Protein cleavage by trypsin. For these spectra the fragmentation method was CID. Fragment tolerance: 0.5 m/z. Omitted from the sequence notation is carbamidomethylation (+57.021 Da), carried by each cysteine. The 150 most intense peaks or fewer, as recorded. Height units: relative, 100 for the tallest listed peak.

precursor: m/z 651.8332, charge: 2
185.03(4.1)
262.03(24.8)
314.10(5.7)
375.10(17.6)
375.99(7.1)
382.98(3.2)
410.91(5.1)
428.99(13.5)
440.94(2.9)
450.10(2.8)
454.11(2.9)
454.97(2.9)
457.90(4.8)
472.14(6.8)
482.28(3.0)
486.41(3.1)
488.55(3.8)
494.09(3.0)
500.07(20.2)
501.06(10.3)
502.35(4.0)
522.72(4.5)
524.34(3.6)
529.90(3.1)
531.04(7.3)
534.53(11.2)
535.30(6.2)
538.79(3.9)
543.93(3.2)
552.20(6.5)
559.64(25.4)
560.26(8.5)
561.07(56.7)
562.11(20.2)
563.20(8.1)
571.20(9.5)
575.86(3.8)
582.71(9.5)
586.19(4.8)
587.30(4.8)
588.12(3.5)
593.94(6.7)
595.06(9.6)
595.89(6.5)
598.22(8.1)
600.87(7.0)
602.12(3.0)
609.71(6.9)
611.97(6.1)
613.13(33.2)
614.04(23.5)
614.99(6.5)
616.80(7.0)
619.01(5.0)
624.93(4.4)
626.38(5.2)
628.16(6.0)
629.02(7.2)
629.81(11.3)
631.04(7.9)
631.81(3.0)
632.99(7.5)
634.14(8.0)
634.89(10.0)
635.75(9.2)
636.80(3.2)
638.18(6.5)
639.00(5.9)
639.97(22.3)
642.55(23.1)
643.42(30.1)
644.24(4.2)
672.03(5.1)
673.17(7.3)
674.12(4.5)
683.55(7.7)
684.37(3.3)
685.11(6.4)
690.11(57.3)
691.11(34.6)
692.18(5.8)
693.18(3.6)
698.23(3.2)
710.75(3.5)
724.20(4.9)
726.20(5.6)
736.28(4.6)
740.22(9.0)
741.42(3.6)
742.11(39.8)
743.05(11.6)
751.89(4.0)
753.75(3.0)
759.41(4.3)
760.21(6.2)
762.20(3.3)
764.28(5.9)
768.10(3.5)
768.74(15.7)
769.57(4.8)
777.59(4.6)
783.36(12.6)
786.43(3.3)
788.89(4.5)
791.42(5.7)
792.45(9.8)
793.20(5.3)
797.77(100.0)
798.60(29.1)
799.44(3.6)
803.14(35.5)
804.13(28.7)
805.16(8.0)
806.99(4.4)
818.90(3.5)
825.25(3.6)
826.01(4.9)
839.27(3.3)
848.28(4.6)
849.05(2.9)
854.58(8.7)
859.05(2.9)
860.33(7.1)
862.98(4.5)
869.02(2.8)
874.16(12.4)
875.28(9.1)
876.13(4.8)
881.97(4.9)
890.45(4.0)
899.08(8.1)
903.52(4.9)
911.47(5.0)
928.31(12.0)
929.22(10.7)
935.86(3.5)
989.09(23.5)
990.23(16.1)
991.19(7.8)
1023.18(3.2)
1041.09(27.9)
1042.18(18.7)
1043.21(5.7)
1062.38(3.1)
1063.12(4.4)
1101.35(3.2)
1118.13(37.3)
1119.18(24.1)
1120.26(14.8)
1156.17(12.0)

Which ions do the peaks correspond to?
185.03 = b2; 262.03 = y2; 375.10 = y3; 410.91 = b4-H2O; 428.99 = b4; 500.07 = b5; 559.64 = y9^2+; 561.07 = y4; 562.11 = y4 isotope; 595.06 = b6-H2O; 613.13 = b6; 642.55 = p-H2O^2+; 643.42 = p-NH3^2+; 690.11 = y5; 724.20 = b7-H2O; 742.11 = b7; 743.05 = b7 isotope; 803.14 = y6; 874.16 = y7; 928.31 = b8; 989.09 = y8; 990.23 = y8 isotope; 1118.13 = y9; 1119.18 = y9 isotope; 1156.17 = b10

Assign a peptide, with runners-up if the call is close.
AIEDAIEWLDK (99%)

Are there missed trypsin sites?
No missed cleavages.

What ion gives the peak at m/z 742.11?
Identity of m/z 742.11: b7 - the first 7 residues (AIEDAIE), charge 1+.

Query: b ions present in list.
b2, b4, b5, b6, b7, b8 and b10.

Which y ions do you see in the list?
y2, y3, y4, y5, y6, y7, y8 and y9.